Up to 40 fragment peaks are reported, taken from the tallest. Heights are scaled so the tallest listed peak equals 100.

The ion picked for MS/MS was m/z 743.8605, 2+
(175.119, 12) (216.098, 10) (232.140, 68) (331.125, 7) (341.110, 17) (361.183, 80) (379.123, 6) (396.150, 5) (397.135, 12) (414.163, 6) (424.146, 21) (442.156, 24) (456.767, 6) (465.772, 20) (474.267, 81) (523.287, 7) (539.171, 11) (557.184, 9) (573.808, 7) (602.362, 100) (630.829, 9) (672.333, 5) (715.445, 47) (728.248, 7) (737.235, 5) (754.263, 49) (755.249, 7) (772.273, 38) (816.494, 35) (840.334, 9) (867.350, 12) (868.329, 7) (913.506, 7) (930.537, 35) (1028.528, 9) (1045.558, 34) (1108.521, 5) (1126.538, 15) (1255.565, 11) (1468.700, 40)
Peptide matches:
  [-17.0265]-QDNTDNTIKIEGR 0.99
Mods: cyclisation to pyroglutamate on the N-terminus
Bond coverage: 11 of 12
Protein match: K Homology domain-containing protein (SMACR_06322, A0A8S9A2Y0)
Position in protein: 989-1001
Protein's organism: Sordaria macrospora
Precursor neutral mass: 1485.706 Da
Residues whose order the peaks leave open: Q1-D2
Peak assignments: 175.119 is y1 | 232.140 is y2 | 361.183 is y3 | 474.267 is y4 | 602.362 is y5 | 715.445 is y6 | 816.494 is y7 | 930.537 is y8 | 465.772 is y8^2 | 1045.558 is y9 | 523.287 is y9^2 | 573.808 is y10^2 | 630.829 is y11^2 | 341.110 is b3 | 442.156 is b4 | 557.184 is b5 | 772.273 is b7 | 1126.538 is b10 | 913.506 is y8-17 | 456.767 is y8-18^2 | 1028.528 is y9-17 | 424.146 is b4-18 | 539.171 is b5-18 | 754.263 is b7-18 | 755.249 is b7-17 | 867.350 is b8-18 | 868.329 is b8-17 | 1108.521 is b10-18 | 414.163 is a4 | 216.098 is NT internal | 331.125 is DNT internal

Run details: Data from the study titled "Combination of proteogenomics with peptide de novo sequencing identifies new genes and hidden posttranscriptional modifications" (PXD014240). Taxonomy: Sordaria macrospora. Sample conditions: strain: R19027 (wild type); genotype: wild type; genome: PRJNA391581; material: mycelium; time: 7 days; medium: BMM liquid medium; method: trypsin digestion, pH 8. Proteolytic enzyme: trypsin.